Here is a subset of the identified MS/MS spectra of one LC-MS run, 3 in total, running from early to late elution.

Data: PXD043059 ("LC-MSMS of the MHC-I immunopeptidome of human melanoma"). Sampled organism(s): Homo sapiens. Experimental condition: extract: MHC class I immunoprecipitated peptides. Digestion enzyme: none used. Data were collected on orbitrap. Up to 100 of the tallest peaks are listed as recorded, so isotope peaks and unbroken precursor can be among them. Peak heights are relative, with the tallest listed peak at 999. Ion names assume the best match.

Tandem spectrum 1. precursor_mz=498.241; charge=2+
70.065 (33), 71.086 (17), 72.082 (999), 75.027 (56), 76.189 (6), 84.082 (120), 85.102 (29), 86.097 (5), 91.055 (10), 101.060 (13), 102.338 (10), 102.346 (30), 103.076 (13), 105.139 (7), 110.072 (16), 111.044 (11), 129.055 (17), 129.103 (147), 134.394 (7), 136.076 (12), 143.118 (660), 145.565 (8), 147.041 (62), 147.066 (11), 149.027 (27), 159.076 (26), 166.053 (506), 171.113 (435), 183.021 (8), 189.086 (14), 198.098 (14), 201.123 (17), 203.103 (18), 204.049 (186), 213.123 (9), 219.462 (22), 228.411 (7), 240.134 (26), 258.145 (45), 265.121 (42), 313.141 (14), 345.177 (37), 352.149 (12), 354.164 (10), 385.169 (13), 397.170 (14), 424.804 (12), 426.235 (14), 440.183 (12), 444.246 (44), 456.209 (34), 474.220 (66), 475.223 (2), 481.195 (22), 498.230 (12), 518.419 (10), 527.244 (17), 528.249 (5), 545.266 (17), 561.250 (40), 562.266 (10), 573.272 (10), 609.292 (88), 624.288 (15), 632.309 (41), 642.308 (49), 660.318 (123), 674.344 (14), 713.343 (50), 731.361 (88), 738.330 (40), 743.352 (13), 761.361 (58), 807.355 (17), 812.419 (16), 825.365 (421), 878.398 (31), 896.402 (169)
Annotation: 166.053 is y1 | 265.121 is y2 | 352.149 is y3 | 481.195 is y4 | 609.292 is y5 | 738.330 is y6 | 825.365 is y7 | 896.402 is y8 | 171.113 is b2 | 258.145 is b3 | 731.361 is b7 | 201.123 is y2-CH4SO | 807.355 is y7-H2O | 878.398 is y8-H2O | 240.134 is b3-H2O | 713.343 is b7-H2O | 812.419 is b8-H2O | 143.118 is a2 | 159.076 is int(AS) | 345.177 is int(SEK) | 444.246 is int(KESV) | 474.220 is int(SEKE) | 72.082 is imm(V) | 84.082 is imm(K-NH3) | 475.223 is int(SEKE) isotope
What it could be:
1. VASEKESVM[Oxidation], probability 0.99
Measured neutral mass: 994.467 Da; Order not fixed by the main ion series: none

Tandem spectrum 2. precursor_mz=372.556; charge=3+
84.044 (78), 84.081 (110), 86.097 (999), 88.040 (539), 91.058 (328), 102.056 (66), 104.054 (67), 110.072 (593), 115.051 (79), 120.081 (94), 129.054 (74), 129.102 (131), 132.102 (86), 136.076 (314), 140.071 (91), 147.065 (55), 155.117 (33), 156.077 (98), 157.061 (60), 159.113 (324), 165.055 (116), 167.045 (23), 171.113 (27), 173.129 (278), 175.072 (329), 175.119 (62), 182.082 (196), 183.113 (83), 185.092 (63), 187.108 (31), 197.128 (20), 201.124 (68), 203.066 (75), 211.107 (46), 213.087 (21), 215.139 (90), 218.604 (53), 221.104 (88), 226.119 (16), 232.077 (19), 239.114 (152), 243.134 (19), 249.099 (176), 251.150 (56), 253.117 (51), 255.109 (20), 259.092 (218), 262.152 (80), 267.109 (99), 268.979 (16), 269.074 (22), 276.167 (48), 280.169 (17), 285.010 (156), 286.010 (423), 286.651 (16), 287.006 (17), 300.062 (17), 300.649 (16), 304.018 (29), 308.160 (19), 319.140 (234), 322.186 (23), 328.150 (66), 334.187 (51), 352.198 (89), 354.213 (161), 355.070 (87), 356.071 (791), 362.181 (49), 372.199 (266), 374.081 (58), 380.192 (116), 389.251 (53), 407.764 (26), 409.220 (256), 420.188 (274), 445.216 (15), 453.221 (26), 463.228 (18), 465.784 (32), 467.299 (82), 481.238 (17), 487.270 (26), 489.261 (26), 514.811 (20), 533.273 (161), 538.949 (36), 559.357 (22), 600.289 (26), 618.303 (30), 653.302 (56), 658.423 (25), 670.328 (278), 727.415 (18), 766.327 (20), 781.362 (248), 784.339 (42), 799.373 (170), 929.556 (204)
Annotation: 175.119 is y1 | 276.167 is y2 | 389.251 is y3 | 559.357 is y5 | 658.423 is y6 | 407.764 is y7++ | 929.556 is y8 | 514.811 is y9++ | 187.108 is b2 | 727.415 is b7 | 221.104 is b4-NH3++ | 159.113 is a2 | 86.097 is imm(L/I) | 88.040 is imm(D)
What it could be:
1. SVDRVGLITR, probability 0.99
Measured neutral mass: 1114.646 Da; Order not fixed by the main ion series: G6-L7

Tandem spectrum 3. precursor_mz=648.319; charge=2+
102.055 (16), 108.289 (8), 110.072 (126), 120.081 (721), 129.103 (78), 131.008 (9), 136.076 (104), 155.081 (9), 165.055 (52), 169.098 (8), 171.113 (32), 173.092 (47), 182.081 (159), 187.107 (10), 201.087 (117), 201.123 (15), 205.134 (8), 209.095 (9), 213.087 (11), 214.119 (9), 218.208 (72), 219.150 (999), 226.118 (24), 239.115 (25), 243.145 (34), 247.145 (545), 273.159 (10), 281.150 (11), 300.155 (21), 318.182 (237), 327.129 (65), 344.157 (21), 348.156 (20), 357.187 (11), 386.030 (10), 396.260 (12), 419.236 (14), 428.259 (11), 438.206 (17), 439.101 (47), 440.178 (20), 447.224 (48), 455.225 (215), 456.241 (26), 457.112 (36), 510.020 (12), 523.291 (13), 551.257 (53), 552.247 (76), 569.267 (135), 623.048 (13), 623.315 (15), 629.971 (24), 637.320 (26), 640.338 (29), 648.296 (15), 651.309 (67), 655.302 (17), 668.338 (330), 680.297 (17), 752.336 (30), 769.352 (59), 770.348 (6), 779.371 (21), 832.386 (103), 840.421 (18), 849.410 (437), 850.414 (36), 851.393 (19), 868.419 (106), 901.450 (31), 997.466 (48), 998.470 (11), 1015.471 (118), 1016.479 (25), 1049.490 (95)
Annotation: 182.081 is y1 | 281.150 is y2 | 523.291 is y4 | 849.410 is y7 | 1049.490 is y9 | 247.145 is b2 | 318.182 is b3 | 447.224 is b4 | 901.450 is b8 | 832.386 is y7-NH3 | 997.466 is b9-H2O | 219.150 is a2 | 171.113 is int(VA) | 173.092 is int(AE-CO) | 201.087 is int(AE) | 213.087 is int(PD) | 214.119 is int(NV) | 243.145 is int(NK) | 300.155 is int(VAE) | 327.129 is int(PDN) | 357.187 is int(NKN) | 455.225 is int(PDNK) | 569.267 is int(PDNKN) | 668.338 is int(PDNKNV) | 102.055 is imm(E) | 120.081 is imm(F) | 136.076 is imm(Y) | 850.414 is y7 isotope | 998.470 is b9-H2O isotope
What it could be:
1. FVAEPDNKNVY, probability 0.99
Measured neutral mass: 1294.623 Da; Order not fixed by the main ion series: F1-V2, P5-N7